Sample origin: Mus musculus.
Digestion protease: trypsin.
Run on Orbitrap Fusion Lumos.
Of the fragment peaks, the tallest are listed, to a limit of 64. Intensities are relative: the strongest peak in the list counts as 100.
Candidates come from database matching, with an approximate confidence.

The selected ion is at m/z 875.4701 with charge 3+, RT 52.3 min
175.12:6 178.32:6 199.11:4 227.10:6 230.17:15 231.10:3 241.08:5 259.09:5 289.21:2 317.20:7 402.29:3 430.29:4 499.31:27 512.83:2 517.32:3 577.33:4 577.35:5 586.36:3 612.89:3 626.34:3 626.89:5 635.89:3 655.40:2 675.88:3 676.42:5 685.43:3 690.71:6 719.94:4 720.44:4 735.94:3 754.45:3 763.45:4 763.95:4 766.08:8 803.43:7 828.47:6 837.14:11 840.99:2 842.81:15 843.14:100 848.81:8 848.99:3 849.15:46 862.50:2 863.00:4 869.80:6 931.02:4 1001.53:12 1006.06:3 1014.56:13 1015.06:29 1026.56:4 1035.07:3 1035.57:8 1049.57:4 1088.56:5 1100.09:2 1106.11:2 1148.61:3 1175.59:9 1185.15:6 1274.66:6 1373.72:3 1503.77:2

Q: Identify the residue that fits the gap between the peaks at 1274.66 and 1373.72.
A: The two peaks differ by 99.06; this matches valine (V), residue mass 99.07.

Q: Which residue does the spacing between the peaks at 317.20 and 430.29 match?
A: Taking the difference yields 113.09, in agreement with leucine or isoleucine (L/I), residue mass 113.08.

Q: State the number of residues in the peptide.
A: 20 residues.

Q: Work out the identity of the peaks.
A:
y1 175.12
y5 577.33
y7 803.43
y9 1001.53
y10 1088.56
y11 1175.59
y12 1274.66
y13 1373.72
y17^2+ 1014.56
b1 317.20
b2 430.29
b7^2+ 626.34
b8^2+ 675.88
y17-17^2+ 1006.06
b3-98 499.31
b6-98^2+ 512.83
b7-98^2+ 577.35
b8-98^2+ 626.89
b9-98^2+ 676.42
b10-98^2+ 719.94
b11-98^2+ 763.45
b13-98^2+ 862.50
a1 289.21
a2 402.29
parent-98^3+ 842.81
parent-17^3+ 869.80
int(PAK[+229.1629]E) 655.40
tag ion 230.17
b10-98^2+ isotope 720.44
b11-98^2+ isotope 763.95
b13-98^2+ isotope 863.00
y17^2+ isotope 1015.06

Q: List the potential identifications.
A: [+229.1629]-SLS[+79.9663]PAK[+229.1629]EVVSSPTPESTTLR
Conf.: very strong

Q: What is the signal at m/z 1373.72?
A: Ion: y13. m/z: 1373.72. Corresponds to the last 13 residues (VVSSPTPESTTLR), charge 1+.

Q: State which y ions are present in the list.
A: y1, y5, y7, y9, y10, y11, y12, y13 and y17.